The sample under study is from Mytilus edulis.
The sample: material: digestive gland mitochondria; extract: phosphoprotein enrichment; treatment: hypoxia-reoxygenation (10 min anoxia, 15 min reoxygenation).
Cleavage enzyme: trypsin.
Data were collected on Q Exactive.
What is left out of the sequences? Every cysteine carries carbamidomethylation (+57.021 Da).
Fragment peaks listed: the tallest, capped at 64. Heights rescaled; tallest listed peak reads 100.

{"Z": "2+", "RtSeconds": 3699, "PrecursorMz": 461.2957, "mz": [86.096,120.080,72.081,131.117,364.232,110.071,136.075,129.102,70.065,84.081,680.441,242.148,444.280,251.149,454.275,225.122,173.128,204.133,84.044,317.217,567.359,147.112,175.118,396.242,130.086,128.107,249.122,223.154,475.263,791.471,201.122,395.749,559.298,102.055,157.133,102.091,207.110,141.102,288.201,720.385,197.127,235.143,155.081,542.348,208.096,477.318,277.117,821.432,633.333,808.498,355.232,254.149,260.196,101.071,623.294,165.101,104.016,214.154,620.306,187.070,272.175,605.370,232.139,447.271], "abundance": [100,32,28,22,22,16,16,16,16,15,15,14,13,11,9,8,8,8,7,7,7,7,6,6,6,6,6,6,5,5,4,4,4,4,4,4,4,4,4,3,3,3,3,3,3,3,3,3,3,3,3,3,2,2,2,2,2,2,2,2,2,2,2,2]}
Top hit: LQLLHIGK
Probability: 99%
Backbone bonds with an ion: 7 of 7
Protein match: ABCG8 (MEDL_32609, A0A8S3SLC7)
Location: 854-861
Taxon: Mytilus edulis
Order taken from the database: none
Annotation: 86.096: imm L/I, 364.232: int LLH, 110.071: imm H, 129.102: y1-H2O, 84.081: imm K-NH3, 680.441: y6, 242.148: b2, 251.149: int LH, 454.275: y4, 225.122: b2-NH3, 204.133: y2, 84.044: imm Q-NH3, 317.217: y3, 567.359: y5, 147.112: y1, 396.242: y7-NH3++, 130.086: y1-NH3, 223.154: int LH-CO, 791.471: y7-NH3, 477.318: int LLHI, 808.498: y7, 355.232: b3, 101.071: imm Q, 214.154: a2, 605.370: b5